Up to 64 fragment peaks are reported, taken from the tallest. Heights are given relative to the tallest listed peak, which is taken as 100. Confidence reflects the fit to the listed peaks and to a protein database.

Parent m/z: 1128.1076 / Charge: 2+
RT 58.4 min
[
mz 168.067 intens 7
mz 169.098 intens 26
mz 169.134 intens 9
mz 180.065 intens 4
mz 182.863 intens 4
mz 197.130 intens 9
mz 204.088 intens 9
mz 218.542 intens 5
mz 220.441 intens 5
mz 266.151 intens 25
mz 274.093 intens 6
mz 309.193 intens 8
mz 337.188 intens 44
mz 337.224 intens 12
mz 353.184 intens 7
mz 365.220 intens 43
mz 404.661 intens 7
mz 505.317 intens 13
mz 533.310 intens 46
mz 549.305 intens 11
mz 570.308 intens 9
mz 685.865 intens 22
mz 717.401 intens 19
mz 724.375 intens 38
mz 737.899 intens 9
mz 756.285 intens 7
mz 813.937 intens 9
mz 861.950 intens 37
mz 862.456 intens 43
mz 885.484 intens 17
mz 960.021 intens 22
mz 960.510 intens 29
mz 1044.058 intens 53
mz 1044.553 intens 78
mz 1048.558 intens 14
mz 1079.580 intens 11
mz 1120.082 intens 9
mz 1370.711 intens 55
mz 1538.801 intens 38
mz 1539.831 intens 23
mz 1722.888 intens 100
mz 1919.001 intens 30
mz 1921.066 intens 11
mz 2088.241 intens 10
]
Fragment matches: y18 (1722.888), y22++ 13C (1044.553), y14 (1370.711), y22++ (1044.058), b6 (533.310), b4 (337.188), internal-PAPV (365.220), y18++ 13C (862.456), y8 (724.375), y16 (1538.801), y18++ (861.950), y20 (1919.001), b2 (169.098), b3 (266.151), y14++ (685.865), y20++ (960.021), b8 (717.401), b10 (885.484), y11 (1048.558), a6 (505.317), internal-PAPVPS (549.305), b12 (1079.580), internal-PV (197.130), y6 (570.308), internal-PV-CO (169.134), a4 (309.193), internal-PSPA (353.184)
Top hit: PAPAPVPSPAPPQPVQPGPPGGSR
Estimated confidence: highly likely
Modifications: none
Molecular formula: C102H159N29O29
Mass error: +6.6 ppm
Explained intensity: 83%
Backbone bonds with an ion: 10 of 23
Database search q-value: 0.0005
From protein: Rabphilin-3A (Rph3a, P47708)
Residues: 277-300
Organism: Mus musculus
Neutral mass: 2254.201 Da
Residues whose order the peaks leave open: P1-A2, P5-V6, P7-S8, P9-A10, P14-Q16, P17-G18, P19-R24

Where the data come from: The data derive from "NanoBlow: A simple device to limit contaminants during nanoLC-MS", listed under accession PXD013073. This one is from Mus musculus. Sample conditions: material: brain tryptic digest; dose: 100 ng peptide injected. Peptides were generated by digestion with trypsin. The measurements used Q Exactive as the mass spectrometer and HCD for fragmentation.